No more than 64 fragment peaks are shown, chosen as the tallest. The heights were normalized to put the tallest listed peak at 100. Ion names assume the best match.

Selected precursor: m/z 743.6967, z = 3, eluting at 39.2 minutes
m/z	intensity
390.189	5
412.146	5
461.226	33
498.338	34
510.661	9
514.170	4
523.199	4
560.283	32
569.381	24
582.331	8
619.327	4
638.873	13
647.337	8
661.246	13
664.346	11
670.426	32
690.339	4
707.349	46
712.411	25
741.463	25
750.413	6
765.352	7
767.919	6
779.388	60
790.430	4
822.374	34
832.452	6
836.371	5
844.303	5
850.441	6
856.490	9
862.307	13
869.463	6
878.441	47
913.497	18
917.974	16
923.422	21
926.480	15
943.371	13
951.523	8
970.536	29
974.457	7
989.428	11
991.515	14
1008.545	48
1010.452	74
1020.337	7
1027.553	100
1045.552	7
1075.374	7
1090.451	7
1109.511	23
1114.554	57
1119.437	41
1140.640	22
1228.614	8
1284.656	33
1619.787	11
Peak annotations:
| m/z | ion |
|---|---|
| 498.338 | y4+ |
| 514.170 | b5+ |
| 569.381 | y5+ |
| 661.246 | b6+ |
| 670.426 | y6+ |
| 741.463 | y7+ |
| 844.303 | b8-H2O+ |
| 856.490 | y8+ |
| 862.307 | b8+ |
| 913.497 | y9+ |
| 943.371 | b9-H2O+ |
| 970.536 | y10+ |
| 1027.553 | y11+ |
| 1140.640 | y12+ |
Suggested sequence: SSSLDFNSVQLGGGDATAPLLR + an aluminium ion in place of three protons (+23.958 Da) (site open)
Posterior probability: 90%
Precursor neutral mass: 2228.068 Da

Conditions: Species sampled: Arabidopsis thaliana. Sample conditions: material: rosette leaf, StrepTactin affinity eluate. Proteolysis: trypsin. Measurements were performed with Q Exactive as the instrument.